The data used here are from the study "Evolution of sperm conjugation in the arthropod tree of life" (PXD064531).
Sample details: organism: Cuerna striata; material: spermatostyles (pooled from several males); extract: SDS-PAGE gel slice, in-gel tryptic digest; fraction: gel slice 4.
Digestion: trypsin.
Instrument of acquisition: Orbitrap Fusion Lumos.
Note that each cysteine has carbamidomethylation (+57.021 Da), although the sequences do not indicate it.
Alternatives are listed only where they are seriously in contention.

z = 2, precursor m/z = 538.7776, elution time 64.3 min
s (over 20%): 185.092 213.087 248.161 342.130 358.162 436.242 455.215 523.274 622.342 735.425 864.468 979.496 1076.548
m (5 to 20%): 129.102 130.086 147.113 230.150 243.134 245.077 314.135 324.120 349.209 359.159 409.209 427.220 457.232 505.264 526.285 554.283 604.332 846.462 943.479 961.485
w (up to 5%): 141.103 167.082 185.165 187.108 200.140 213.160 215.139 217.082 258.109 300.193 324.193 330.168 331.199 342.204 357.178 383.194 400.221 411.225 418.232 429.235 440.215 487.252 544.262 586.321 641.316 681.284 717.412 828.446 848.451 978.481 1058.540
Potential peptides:
1) PDELVSSTTK, probability 0.99
Modifications: none; Calculated monoisotopic mass: 1075.5397 Da; Precursor mass error: +0.9 ppm; Intensity explained: 91%; Backbone bonds with an ion: 9 of 9; Source protein: Mitochondrial fission process protein 1 (g.19534, A0A1B6EPE1); Position in protein: 25-34; Residues whose order the peaks leave open: none
Peak assignments: 979.496 -> y9, 523.274 -> y5, 342.130 -> b3, 622.342 -> y6, 213.087 -> b2, 864.468 -> y8, 735.425 -> y7, 185.092 -> a2, 455.215 -> b4, 358.162 -> int. DEL, 1076.548 -> prec, 248.161 -> y2, 436.242 -> y4, 349.209 -> y3, 245.077 -> int. DE, 846.462 -> y8-H2O, 147.113 -> y1, 961.485 -> y9-H2O, 129.102 -> y1-H2O, 427.220 -> a4, 457.232 -> int. DELV, 314.135 -> a3, 505.264 -> y5-H2O, 243.134 -> int. EL, 554.283 -> b5, 526.285 -> a5, 130.086 -> y1-NH3, 230.150 -> y2-H2O, 604.332 -> y6-H2O, 324.120 -> b3-H2O, 213.160 -> int. LV, 215.139 -> int. EL-CO, 418.232 -> y4-H2O, 717.412 -> y7-H2O, 331.199 -> y3-H2O, 187.108 -> int. VS, 429.235 -> int. ELVS, 185.165 -> int. LV-CO, 342.204 -> int. ELV, 324.193 -> int. ELV-H2O, 641.316 -> b6, 300.193 -> int. LVS, 217.082 -> int. DE-CO